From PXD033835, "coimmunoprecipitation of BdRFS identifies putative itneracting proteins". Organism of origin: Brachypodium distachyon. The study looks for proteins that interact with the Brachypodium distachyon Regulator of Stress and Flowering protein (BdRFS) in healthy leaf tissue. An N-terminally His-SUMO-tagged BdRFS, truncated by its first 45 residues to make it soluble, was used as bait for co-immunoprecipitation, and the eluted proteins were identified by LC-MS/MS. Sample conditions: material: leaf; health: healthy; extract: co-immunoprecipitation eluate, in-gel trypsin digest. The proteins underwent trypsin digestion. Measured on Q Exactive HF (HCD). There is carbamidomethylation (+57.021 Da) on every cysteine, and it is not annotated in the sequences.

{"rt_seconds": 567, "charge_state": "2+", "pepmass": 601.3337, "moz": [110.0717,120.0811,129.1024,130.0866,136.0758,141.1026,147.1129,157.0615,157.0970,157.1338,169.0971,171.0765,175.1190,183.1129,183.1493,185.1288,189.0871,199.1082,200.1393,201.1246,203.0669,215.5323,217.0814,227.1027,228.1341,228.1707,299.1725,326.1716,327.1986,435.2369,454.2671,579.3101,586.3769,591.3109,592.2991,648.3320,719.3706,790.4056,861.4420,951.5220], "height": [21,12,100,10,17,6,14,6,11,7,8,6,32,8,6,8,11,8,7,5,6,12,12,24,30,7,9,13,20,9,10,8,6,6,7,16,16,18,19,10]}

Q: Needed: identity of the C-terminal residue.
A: It is lysine (K).

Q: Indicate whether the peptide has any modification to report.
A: No, none.

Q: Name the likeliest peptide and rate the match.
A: GVALAAAGGGSGSVK
Probability correct: 0.99
Runners-up: n/a

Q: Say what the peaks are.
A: {"a2": 129.1024, "b3": 228.1341, "y11": 861.4420, "y10": 790.4056, "y8": 648.3320, "y9": 719.3706, "y1": 147.1129, "b2": 157.0970, "y1-NH3": 130.0866, "int(AL)": 185.1288, "y2-H2O": 228.1707, "int(AL-CO)": 157.1338, "a3": 200.1393, "y7": 591.3109}

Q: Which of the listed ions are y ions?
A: y1, y7, y8, y9, y10 and y11.

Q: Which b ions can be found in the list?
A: b2 and b3.